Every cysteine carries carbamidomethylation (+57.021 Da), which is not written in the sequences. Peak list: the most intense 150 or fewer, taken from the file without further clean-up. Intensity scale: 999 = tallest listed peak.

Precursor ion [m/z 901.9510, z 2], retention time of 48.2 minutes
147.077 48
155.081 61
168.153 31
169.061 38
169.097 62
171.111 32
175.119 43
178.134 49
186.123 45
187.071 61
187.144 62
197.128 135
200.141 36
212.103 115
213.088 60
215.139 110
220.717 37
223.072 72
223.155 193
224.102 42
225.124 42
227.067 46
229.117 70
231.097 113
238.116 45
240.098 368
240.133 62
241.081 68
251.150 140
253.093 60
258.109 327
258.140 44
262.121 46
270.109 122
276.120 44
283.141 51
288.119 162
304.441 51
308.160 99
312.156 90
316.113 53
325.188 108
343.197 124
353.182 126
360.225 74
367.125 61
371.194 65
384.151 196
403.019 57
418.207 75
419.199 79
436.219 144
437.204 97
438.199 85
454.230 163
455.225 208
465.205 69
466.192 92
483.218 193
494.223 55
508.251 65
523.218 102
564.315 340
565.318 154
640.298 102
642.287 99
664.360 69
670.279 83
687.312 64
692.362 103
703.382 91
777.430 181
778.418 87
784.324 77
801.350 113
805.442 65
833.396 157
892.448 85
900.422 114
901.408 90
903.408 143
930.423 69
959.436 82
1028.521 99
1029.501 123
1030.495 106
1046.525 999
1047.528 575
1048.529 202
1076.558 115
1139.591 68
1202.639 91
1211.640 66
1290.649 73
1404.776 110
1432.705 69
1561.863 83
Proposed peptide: EQLTEGVPGDNVGFNVK, probability 0.99
Modifications: none
Error: +1.6 ppm
Share of listed intensity explained: 47%
Cleavages seen: 8 of 16
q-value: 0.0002
Cleavage: one end was not made by the enzyme
Explained peaks: 240.098 b(2)-H2O; 241.081 b(2)-NH3; 258.109 b(2); 270.109 internal PGD; 288.119 internal TEG; 343.197 a(3); 353.182 b(3)-H2O; 360.225 y(3); 371.194 b(3); 384.151 internal PGDN; 418.207 internal NVGF; 454.230 b(4)-H2O; 483.218 internal PGDNV; 564.315 y(5); 565.318 y(5) isotope; 640.298 b(6)-H2O; 777.430 y(7); 892.448 y(8); 1028.521 y(10)-H2O; 1029.501 y(10)-NH3; 1046.525 y(10); 1047.528 y(10) isotope; 1048.529 y(10) 2nd isotope; 1202.639 y(12); 1432.705 y(14)

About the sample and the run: Biological source: Madurella mycetomatis. Sample conditions: strain: MM55; material: mycelia; treatment: iron limitation; time: 7 days; medium: iron-deplete yeast nitrogen base with glucose and glutamine, pH 6.5; extract: SDS lysate, FASP tryptic digest. Enzymatic digestion was performed using trypsin. The peptide ions were fragmented by HCD; the mass spectrometer was Q Exactive.